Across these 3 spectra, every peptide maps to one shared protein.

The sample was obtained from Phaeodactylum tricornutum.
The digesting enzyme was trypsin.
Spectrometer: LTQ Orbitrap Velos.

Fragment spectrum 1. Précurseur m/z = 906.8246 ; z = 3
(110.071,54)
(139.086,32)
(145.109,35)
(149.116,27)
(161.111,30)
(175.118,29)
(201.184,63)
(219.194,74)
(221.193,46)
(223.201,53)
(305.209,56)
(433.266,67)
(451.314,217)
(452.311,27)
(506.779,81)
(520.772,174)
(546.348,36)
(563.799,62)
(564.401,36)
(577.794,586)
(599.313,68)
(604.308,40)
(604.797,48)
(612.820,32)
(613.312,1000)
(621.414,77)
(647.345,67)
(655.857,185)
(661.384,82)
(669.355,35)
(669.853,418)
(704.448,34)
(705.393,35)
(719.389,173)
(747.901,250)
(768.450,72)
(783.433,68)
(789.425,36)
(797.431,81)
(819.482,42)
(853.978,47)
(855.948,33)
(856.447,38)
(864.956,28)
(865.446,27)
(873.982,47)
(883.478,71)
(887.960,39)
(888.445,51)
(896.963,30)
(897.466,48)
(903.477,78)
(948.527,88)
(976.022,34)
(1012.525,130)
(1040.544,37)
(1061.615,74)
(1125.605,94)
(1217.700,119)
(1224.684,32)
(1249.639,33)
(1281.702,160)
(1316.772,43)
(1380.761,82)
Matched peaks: 451.314: y1 +K[+304.2054] | 564.401: y2 +L | 621.414: y3 +G | 768.450: y4 +M[+15.9949] | 883.478: y5 +D | 1012.525: y6 +E | 1125.605: y7 +I | 1224.684: y8 +V | 1281.702: y9 +G | 1380.761: y10 +V | 433.266: b1 +[+304.2054]-Q | 546.348: b2 +I | 661.384: b3 +D | 789.425: b4 +Q | 903.477: b6 +GG | 1040.544: b7 +H | 520.772: b7^2 | 577.794: b8^2 +N | 613.312: b9^2 +A | 669.853: b10^2 +L | 719.389: b11^2 +V | 747.901: b12^2 +G | 797.431: b13^2 +V | 853.978: b14^2 +I | 976.022: b16^2 +ED | 819.482: y5-CH4SO | 948.527: y6-CH4SO | 1061.615: y7-CH4SO | 1217.700: y9-CH4SO | 1316.772: y10-CH4SO | 604.308: b9-H2O^2 | 604.797: b9-NH3^2 | 110.071: immonium H | 305.209: intact tag
Assignment: [+304.2054]-QIDQGGHNALVGVIEDM[+15.9949]GLK[+304.2054]
P(correct): 99%

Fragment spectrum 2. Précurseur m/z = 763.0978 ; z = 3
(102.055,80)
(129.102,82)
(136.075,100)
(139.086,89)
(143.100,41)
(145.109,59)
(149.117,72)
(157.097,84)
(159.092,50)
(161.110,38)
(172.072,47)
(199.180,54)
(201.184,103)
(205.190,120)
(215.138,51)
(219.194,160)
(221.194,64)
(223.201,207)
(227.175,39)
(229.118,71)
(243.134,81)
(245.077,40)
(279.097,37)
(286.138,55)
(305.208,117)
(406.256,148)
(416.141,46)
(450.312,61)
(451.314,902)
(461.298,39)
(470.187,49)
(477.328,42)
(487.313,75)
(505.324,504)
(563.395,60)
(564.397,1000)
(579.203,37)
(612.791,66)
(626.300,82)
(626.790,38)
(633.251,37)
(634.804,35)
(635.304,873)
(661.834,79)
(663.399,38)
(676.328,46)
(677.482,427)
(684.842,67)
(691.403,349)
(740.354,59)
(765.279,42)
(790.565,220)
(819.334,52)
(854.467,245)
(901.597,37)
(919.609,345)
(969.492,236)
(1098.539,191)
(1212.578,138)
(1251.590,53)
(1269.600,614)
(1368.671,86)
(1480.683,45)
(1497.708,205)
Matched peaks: 451.314: y1 +K[+304.2054] | 564.397: y2 +L | 677.482: y3 +L | 790.565: y4 +L | 919.609: y5 +E | 406.256: b1 +[+304.2054]-T | 505.324: b2 +V | 691.403: b3 +W | 854.467: b4 +Y | 969.492: b5 +D | 1098.539: b6 +E | 1212.578: b7 +N | 1269.600: b8 +G | 1368.671: b9 +V | 1497.708: b10 +E | 901.597: y5-H2O | 487.313: b2-H2O | 1251.590: b8-H2O | 1480.683: b10-NH3 | 477.328: a2 | 129.102: internal GV-CO | 157.097: internal GV | 172.072: internal NG | 199.180: internal LL-CO | 215.138: internal EL-CO | 227.175: internal LL | 229.118: internal VE | 243.134: internal EL | 245.077: internal DE | 279.097: internal YD | 286.138: internal GVE | 416.141: internal DENG | 102.055: immonium E | 136.075: immonium Y | 159.092: immonium W | 305.208: intact tag
Assignment: [+304.2054]-TVWYDENGVELLLK[+304.2054]
P(correct): 99%

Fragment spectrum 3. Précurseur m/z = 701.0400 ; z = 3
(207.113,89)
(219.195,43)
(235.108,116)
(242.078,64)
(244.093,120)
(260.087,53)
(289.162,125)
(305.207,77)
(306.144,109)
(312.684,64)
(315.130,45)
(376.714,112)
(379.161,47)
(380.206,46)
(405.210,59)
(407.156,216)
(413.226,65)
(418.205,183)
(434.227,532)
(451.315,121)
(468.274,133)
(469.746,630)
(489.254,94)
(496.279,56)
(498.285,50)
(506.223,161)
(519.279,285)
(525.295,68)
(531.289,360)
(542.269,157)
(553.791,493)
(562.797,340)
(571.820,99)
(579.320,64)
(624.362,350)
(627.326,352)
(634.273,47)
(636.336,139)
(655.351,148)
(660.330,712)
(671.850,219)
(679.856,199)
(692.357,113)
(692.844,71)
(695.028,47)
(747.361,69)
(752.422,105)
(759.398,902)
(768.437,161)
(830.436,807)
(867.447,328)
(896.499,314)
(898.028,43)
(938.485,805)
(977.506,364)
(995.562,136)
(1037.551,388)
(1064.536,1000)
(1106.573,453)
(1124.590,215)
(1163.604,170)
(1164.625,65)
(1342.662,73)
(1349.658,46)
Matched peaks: 289.162: y2 +NR | 418.205: y3 +E | 531.289: y4 +I | 660.330: y5 +E | 759.398: y6 +V | 380.206: y6^2 | 830.436: y7 +A | 977.506: y8 +F | 489.254: y8^2 | 1064.536: y9 +S | 1163.604: y10 +V | 1349.658: y12 +DA | 468.274: b1 +[+304.2054]-Y | 525.295: b2 +G | 624.362: b3 +V | 752.422: b4 +Q | 867.447: b5 +D | 938.485: b6 +A | 1037.551: b7 +V | 1124.590: b8 +S | 1106.573: b8-H2O | 695.028: precursor-H2O^3 | 207.113: internal SF-CO | 235.108: internal SF | 244.093: internal QD | 306.144: internal SFA | 315.130: internal QDA | 405.210: internal AVSF
Assignment: [+304.2054]-YGVQDAVSFAVEIENR
P(correct): 90%

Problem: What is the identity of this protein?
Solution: Pyridine nucleotide-disulfide oxidoreductase domain-containing protein 1 (PTTT1_LOCUS9729, A0A8J9TG59).

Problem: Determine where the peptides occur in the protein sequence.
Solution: TVWYDENGVELLLK (77-90), QIDQGGHNALVGVIEDMGLK (197-216), YGVQDAVSFAVEIENR (693-708).

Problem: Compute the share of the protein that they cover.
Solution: covered=50; length=885 residues; coverage=6%